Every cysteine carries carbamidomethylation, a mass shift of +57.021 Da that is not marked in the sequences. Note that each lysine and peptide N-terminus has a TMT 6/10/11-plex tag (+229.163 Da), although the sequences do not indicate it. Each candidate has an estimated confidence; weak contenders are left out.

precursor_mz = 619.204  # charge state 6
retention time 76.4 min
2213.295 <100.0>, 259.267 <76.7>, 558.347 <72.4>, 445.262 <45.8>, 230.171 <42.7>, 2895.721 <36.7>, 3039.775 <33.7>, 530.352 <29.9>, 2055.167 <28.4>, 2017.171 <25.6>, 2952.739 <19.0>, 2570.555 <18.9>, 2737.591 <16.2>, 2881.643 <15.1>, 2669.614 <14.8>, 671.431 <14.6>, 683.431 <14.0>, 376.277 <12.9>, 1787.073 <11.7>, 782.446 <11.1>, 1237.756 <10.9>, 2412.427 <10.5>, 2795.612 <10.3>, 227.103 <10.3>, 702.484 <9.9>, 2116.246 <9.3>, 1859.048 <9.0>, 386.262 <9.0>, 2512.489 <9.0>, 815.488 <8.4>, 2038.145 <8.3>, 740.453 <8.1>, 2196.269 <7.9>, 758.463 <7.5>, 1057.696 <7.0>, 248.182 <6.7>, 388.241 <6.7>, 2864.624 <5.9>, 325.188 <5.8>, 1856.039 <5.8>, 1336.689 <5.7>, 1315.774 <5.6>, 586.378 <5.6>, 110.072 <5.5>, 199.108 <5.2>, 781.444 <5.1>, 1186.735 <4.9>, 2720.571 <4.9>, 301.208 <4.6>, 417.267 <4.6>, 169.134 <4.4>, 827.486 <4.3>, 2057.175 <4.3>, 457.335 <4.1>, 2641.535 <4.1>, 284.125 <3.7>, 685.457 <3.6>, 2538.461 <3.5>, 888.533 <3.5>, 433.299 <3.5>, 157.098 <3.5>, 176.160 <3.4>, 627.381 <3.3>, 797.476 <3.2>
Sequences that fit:
1. ASGLLSGPEVKPVTENKEELIEAVRK: 0.99
Formula: C154[13C]16H289N37[15N]4O49; Share of listed intensity explained: 67%; Bond coverage: 18 of 25; Stretches of unproven order: P8-E9, T14-E15, N16-K17, L20-E22, A23-R25
Explained peaks:
- y15, 2213.295
- b4, 558.347
- b3, 445.262
- cleaved tag, 230.171
- y19, 2895.721
- y21, 3039.775
- a4, 530.352
- y13, 2017.171
- y20, 2952.739
- y16, 2570.555
- y17, 2669.614
- b5, 671.431
- int(PEVK), 683.431
- y1, 376.277
- y11, 1787.073
- int(PE), 227.103
- y4, 702.484
- y14, 2116.246
- b7, 815.488
- b6-H2O, 740.453
- y15-NH3, 2196.269
- b6, 758.463
- y7, 1057.696
- b2, 388.241
- y9, 1315.774
- int(EVK), 586.378
- int(PE-CO), 199.108
- y8, 1186.735
- b1, 301.208
- a3, 417.267
- int(VK), 457.335
- int(GPE), 284.125
- y4-NH3, 685.457
- b7-H2O, 797.476

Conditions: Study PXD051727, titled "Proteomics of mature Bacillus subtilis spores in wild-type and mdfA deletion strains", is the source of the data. Sample species: Bacillus subtilis PY79. Recorded for this sample: strain: PY79; material: mature spores; extract: high pH reversed-phase peptide fraction; fraction: 6. Protein digestion was performed with trypsin. These spectra were measured on Orbitrap Fusion.